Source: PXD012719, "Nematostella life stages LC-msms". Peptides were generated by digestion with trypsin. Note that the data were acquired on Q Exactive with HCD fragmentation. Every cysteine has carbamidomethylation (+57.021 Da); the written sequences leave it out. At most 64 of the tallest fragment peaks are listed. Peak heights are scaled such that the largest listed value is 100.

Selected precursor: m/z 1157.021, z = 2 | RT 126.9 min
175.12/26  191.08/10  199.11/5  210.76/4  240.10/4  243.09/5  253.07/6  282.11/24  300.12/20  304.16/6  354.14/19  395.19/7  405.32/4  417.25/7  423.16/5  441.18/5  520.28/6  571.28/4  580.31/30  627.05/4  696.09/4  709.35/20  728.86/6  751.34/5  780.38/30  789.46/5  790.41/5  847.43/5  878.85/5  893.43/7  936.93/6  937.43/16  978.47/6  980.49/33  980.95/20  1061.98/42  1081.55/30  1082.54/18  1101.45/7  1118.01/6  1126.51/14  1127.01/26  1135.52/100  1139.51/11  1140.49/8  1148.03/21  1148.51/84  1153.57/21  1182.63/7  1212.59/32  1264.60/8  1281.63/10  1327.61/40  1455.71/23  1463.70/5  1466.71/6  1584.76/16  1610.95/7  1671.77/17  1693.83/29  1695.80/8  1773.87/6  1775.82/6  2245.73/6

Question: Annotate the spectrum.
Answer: 175.12: y1 +R, 304.16: y2 +E, 417.25: y3 +I, 580.31: y4 +Y, 709.35: y5 +E, 780.38: y6 +A, 980.49: y8 +SL, 1081.55: y9 +T, 1212.59: y10 +M, 1327.61: y11 +D, 1455.71: y12 +K, 1584.76: y13 +E, 1671.77: y14 +S, 936.93: y16^2 +SN, 1061.98: y18^2 +YS, 191.08: b1 +(+43.01)-F, 354.14: b2 +Y, 441.18: b3 +S, 1101.45: b9, 423.16: b3-H2O, 1148.51: p-NH3^2

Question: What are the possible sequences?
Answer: (+43.01)-FYSSNSEKDMTSLAEYIER, 0.90